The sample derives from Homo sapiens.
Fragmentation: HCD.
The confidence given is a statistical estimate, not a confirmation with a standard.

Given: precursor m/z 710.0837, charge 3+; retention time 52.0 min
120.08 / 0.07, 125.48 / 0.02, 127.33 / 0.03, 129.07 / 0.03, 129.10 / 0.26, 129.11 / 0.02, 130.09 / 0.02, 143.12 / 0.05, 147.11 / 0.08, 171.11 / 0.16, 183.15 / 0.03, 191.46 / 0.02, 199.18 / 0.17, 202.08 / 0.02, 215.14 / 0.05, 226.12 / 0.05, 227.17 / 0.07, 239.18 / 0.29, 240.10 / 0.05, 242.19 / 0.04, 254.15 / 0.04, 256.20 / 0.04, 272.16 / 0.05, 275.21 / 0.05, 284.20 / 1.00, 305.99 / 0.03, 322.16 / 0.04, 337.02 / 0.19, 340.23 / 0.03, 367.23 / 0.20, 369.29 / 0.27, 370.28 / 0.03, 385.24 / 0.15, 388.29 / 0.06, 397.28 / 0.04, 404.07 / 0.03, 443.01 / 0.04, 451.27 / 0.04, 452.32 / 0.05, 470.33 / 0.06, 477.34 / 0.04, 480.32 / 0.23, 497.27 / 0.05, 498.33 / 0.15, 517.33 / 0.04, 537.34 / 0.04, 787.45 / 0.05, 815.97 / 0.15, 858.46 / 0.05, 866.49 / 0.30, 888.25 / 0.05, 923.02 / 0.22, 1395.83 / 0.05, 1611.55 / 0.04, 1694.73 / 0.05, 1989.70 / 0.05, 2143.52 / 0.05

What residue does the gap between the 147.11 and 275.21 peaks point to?
The residue matching the gap of 128.10 is lysine (K), residue mass 128.09.

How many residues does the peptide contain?
Peptide length = 19 residues.

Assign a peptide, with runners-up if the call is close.
LGILTGPQLFSLNKEELKK
Probability: 99%

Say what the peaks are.
284.20 b3; 866.49 y15^2+; 369.29 a4; 129.10 y1-H2O; 480.32 b5-H2O; 923.02 y16^2+; 199.18 IL-CO internal; 171.11 b2; 385.24 GILT internal; 498.33 b5; 815.97 y14^2+; 147.11 y1; 120.08 imm F; 227.17 IL internal; 470.33 a5; 388.29 y3; 272.16 LTG internal; 215.14 LT internal; 275.21 y2; 787.45 y13^2+; 143.12 a2; 226.12 PQ internal; 537.34 b6-H2O; 254.15 LTG-H2O internal; 397.28 b4; 256.20 a3; 242.19 LK internal; 517.33 y4; 370.28 y3-H2O; 130.09 y1-NH3

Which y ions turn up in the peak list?
y1, y2, y3, y4, y13, y14, y15 and y16.

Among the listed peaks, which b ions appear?
b2, b3, b4 and b5.

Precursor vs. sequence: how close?
The calculated value is m/z 710.0841, and the resulting error is -0.5 ppm.